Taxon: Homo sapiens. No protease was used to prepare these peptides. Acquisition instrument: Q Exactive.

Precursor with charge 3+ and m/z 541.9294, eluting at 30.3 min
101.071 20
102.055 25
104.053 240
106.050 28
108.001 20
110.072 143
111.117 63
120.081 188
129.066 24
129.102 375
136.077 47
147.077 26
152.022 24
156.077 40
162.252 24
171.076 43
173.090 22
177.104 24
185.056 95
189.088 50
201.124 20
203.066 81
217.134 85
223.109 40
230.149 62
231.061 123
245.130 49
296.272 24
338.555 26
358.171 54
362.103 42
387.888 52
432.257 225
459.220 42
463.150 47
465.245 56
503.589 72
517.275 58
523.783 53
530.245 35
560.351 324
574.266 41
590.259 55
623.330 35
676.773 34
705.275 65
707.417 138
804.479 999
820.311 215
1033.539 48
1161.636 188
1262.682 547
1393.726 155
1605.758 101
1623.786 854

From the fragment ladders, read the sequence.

The 3+ precursor ion, m/z 541.9294, has neutral mass 1622.766 Da.

y series, read from the C-terminus, beginning at water plus a proton (19.018):
y1 106.050: +87.032 = S
y? 432.257: +326.207 = residues left unassigned
y? 560.351: +128.094 = K
y? 707.417: +147.066 = F
y? 804.479: +97.062 = P
y? 1033.539: +229.060 = a gap that may be D + N (this step gives no order)
y? 1161.636: +128.097 = K
y? 1262.682: +101.046 = T
y? 1393.726: +131.044 = M
What is left from the last y ion to MH+: 230.05 = a gap consistent with D + D

b series, N-terminal end first, starting from the mass of a proton (1.007):
b2 231.061: +230.054 = a gap consistent with D + D
b3 362.103: +131.042 = M
b4 463.150: +101.047 = T
b? 820.311: +357.161 = residues left unassigned

Together the steps give <230.054>MTK<229.060>PFK<326.207>S, with each open stretch written as its mass.

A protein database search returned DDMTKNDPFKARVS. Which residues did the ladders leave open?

230.054 Da is DD, whose residues add up to 230.054.
229.060 Da is ND, whose residues add up to 229.070.
326.207 Da is ARV, whose residues add up to 326.207.
Its calculated mass is 1622.772 Da, and the precursor gives 1622.766.

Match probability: 0.99
Explained peaks: imm. M at 104.05, y1 at 106.05, imm. F at 120.08, a2 at 203.07, int(PF-CO) at 217.13, int(TK) at 230.15, b2 at 231.06, int(PF) at 245.13, int(KND) at 358.17, b3 at 362.10, y4 at 432.26, int(TKND) at 459.22, b4 at 463.15, y12^3+ at 465.25, y13^3+ at 503.59, y9^2+ at 517.28, y5 at 560.35, y11-NH3^2+ at 623.33, y6 at 707.42, y7 at 804.48, b7 at 820.31, y9 at 1033.54, y10 at 1161.64, y11 at 1262.68, y12 at 1393.73, prec at 1623.79